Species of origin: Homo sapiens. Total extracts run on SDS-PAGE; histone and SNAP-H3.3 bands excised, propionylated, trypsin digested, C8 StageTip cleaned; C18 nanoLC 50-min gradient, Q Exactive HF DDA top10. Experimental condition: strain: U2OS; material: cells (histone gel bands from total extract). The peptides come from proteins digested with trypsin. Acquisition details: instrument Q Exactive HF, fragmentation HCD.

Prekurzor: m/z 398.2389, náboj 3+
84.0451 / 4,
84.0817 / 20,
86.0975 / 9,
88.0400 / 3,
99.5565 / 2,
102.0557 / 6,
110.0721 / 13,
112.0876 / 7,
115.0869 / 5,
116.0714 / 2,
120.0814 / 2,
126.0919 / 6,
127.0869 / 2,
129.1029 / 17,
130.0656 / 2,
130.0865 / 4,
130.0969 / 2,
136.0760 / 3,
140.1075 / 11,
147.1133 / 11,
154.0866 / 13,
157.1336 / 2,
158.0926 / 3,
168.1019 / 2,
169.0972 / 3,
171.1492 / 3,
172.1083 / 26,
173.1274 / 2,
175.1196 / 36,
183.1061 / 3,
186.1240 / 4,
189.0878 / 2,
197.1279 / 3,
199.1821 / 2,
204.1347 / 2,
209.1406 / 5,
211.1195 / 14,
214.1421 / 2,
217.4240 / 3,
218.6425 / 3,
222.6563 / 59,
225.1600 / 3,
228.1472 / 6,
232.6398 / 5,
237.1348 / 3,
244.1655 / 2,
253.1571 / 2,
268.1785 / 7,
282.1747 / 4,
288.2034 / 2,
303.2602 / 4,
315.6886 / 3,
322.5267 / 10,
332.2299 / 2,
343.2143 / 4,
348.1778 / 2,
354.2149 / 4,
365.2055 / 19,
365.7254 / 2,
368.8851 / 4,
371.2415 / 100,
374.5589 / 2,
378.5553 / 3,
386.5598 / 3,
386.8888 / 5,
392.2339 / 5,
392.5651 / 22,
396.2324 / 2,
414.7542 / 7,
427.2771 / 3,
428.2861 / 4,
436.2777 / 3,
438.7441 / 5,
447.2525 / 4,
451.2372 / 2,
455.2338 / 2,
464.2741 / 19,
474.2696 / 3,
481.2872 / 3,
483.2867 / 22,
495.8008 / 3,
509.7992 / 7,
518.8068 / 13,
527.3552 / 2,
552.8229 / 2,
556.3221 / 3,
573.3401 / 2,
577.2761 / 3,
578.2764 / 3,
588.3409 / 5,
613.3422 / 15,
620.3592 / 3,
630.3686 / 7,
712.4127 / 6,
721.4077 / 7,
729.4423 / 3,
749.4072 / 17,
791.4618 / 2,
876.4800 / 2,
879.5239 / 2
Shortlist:
- ARHVVGEIRR	99%
Modifications: none; Chemical formula: C50H89N21O13; Mass error: -0.0 ppm; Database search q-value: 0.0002; Measured neutral mass: 1191.695 Da; Order not shown by the fragments: I8-R9
Identified fragments: 222.6563 is y3++, 175.1196 is y1+, 483.2867 is y8++, 392.5651 is p-NH3+++, 365.2055 is b3+, 464.2741 is b4+, 749.4072 is b7+, 613.3422 is y5-NH3+, 211.1195 is b2-NH3+, 110.0721 is imm H, 322.5267 is y8+++, 86.0975 is imm L/I, 721.4077 is a7+, 414.7542 is y7++, 112.0876 is imm R-NH3, 509.7992 is b9++, 630.3686 is y5+, 228.1472 is b2+, 712.4127 is y6-NH3+, 102.0557 is imm E, 392.2339 is p-H2O+++, 209.1406 is int(HV-CO), 232.6398 is b4++, 84.0451 is imm E-H2O, 282.1747 is b5++, 427.2771 is y3-NH3+, 436.2777 is a4+, 158.0926 is y1-NH3+, 315.6886 is y5++, 237.1348 is int(HV), 183.1061 is b3++, 556.3221 is y4-NH3+, 729.4423 is y6+, 620.3592 is b6+, 374.5589 is y9+++, 348.1778 is b3-NH3+, 214.1421 is y3-NH3++, 552.8229 is y9-NH3++